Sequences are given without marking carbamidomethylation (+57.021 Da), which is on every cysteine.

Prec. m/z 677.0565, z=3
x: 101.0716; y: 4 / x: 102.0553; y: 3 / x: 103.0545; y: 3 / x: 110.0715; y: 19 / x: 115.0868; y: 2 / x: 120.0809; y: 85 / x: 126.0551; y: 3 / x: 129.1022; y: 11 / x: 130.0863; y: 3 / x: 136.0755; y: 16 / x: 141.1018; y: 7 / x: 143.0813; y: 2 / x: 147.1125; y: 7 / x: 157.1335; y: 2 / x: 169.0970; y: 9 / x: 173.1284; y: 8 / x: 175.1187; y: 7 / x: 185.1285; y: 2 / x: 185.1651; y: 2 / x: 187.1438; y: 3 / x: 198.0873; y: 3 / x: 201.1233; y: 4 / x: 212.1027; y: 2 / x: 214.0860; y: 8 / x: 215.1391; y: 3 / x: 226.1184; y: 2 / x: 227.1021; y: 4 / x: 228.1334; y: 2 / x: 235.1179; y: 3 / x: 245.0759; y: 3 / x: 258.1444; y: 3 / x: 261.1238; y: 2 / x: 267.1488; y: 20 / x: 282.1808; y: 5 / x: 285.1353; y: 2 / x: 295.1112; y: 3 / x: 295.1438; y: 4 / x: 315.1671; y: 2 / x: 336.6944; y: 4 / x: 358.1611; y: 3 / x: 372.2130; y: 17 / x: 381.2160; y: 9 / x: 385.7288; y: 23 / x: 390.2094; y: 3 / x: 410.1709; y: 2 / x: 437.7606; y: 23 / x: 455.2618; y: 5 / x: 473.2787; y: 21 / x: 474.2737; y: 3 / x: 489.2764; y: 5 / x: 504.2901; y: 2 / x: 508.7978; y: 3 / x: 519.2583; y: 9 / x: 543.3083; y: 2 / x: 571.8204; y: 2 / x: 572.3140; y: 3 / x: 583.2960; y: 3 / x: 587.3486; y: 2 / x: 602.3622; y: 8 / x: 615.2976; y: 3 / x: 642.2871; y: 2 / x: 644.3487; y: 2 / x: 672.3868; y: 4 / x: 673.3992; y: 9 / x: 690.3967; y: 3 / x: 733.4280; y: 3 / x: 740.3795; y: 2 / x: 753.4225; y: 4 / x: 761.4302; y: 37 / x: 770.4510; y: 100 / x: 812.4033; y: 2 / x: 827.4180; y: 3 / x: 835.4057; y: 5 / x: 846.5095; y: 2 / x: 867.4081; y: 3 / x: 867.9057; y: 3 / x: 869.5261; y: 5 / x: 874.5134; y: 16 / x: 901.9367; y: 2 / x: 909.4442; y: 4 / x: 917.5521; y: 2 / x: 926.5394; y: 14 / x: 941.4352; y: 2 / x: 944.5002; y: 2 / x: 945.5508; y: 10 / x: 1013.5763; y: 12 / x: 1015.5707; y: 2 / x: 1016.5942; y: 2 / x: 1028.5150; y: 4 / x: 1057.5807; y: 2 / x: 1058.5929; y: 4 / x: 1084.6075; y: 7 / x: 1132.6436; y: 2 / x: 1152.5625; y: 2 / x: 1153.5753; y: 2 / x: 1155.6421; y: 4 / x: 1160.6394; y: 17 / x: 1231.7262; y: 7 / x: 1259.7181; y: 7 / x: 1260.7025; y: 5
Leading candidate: RYALVSAIAASGVPALVQSR
Confidence: 99%
Mods: none; Molecular formula: C90H153N27O26; Error: -0.2 ppm; Bond coverage: 14 of 19; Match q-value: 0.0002; Protein match: AAEL009994-PA (AaeL_AAEL009994, Q16U76)
Peak annotations: 101.0716: imm(Q); 115.0868: int(AA-CO); 136.0755: imm(Y); 141.1018: int(PA-CO); 143.0813: int(AA); 157.1335: int(AL-CO); 169.0970: int(PA); 175.1187: y1; 185.1285: int(AL); 228.1334: int(VQ); 258.1444: int(VSA); 282.1808: int(PAL); 315.1671: int(VQS); 336.6944: b6-H2O++; 372.2130: b7-H2O++; 381.2160: b7++; 385.7288: y7++; 390.2094: y3; 437.7606: b8++; 455.2618: y9-NH3++; 473.2787: b9++; 489.2764: y4; 504.2901: b4; 508.7978: b10++; 543.3083: b11-H2O++; 571.8204: b12-H2O++; 572.3140: b12-NH3++; 602.3622: y5; 672.3868: b6-H2O; 673.3992: y6; 690.3967: b6; 753.4225: y7-NH3; 761.4302: b7; 770.4510: y7; 869.5261: y8; 874.5134: b8; 917.5521: a9; 926.5394: y9; 945.5508: b9; 1013.5763: y10; 1016.5942: b10; 1084.6075: y11; 1132.6436: a12; 1155.6421: y12; 1160.6394: b12; 1259.7181: b13

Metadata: Material from Aedes aegypti aegypti was analysed. Recorded for this sample: material: eggshell from mature ovarian follicles; extract: 6 M guanidine hydrochloride extraction, gel band; time: 4 days after blood meal. The sample was digested using trypsin. Tandem mass spectra were obtained on Q Exactive Plus.